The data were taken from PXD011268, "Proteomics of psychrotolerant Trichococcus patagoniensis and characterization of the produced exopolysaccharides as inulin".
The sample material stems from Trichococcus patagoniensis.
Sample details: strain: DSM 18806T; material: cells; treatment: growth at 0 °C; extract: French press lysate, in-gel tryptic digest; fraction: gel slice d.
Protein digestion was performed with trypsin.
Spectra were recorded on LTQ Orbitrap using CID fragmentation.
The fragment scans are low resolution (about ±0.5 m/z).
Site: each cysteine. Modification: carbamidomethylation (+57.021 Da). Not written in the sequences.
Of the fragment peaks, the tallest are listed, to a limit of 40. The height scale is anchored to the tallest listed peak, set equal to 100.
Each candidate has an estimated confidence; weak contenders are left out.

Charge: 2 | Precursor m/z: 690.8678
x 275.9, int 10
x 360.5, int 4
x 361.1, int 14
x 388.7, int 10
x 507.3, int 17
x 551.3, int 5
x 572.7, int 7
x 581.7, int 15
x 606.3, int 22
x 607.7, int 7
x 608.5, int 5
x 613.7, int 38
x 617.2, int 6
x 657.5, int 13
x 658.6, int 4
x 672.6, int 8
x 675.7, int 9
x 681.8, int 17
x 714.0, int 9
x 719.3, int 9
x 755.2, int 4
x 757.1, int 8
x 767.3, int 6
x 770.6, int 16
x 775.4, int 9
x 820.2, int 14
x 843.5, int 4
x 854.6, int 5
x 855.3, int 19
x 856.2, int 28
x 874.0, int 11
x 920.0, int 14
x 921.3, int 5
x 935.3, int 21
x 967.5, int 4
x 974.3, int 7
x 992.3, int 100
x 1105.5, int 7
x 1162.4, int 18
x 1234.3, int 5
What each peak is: {"992.3": "y9+", "856.2": "b9-H2O+", "606.3": "y5+", "935.3": "y8+", "1162.4": "y11+", "681.8": "prec-H2O++", "507.3": "y4+", "581.7": "y11++", "361.1": "a4+", "820.2": "y7+", "275.9": "b3+", "719.3": "y6+", "775.4": "b8+", "757.1": "b8-H2O+", "974.3": "y9-H2O+", "1105.5": "y10+", "572.7": "y11-H2O++", "617.2": "y12++", "1234.3": "b12+"}
Sequence: FAGIGDTIVCTVK - very high
Mods: only the fixed ones | Formula: C61H101N15O19S | Matched intensity: 62% | Backbone bonds with an ion: 10 of 12 | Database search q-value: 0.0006 | Organism: Trichococcus patagoniensis | Precursor neutral mass: 1379.721 Da | Residues whose order the peaks leave open: C10-V12